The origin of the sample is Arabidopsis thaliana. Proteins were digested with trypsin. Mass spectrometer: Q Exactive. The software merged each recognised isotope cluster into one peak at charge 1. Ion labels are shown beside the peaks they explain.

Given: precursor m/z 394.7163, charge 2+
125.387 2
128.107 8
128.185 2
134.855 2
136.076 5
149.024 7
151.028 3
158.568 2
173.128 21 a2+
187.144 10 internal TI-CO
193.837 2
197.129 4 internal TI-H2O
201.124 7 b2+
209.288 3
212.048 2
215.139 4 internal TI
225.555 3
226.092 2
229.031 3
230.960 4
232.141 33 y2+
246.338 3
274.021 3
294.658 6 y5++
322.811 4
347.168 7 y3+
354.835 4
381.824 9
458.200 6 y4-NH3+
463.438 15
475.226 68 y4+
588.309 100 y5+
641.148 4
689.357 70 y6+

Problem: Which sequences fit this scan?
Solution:
  VTIQDGR 0.95

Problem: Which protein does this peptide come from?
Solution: Small nuclear ribonucleoprotein-associated protein (At4g20440, A0A384KCA8), residues 19 to 25; the same sequence is also encoded elsewhere (other genes: 8).

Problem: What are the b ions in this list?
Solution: b2.